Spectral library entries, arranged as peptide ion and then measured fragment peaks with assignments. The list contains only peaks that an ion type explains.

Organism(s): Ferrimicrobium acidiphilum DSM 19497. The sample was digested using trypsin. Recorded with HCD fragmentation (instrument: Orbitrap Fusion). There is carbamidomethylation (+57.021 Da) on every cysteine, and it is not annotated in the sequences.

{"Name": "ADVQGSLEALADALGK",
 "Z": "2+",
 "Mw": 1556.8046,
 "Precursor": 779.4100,
 "mass_to_charge": [187.072, 204.134, 228.134, 258.144, 285.157, 286.140, 317.219, 343.161, 388.256, 414.199, 471.222, 503.283, 540.241, 558.256, 574.320, 627.839, 636.842, 653.327, 671.337, 686.377, 687.405, 758.440, 770.402, 770.905, 800.380, 869.474, 871.417, 887.484, 1000.568, 1087.601, 1126.612, 1144.620, 1241.601, 1255.653, 1272.676],
 "rel": [30, 102, 142, 32, 24, 157, 66, 34, 76, 65, 56, 93, 37, 40, 185, 185, 112, 45, 41, 62, 172, 294, 26, 44, 49, 23, 46, 385, 319, 282, 55, 1000, 22, 130, 146],
 "annotation": ["b2", "y2", "VQ internal", "a3", "VQG internal", "b3", "y3", "DVQ internal", "y4", "b4", "b5", "y5", "b6-18", "b6", "y6", "y13-18^2+", "y13^2+", "b7-18", "b7", "y14^2+", "y7", "y8", "precursor-18^2+", "precursor-18^2+ iso1", "b8", "y9-18", "b9", "y9", "y10", "y11", "y12-18", "y12", "b13", "y13-17", "y13"]}
ID confidence: confident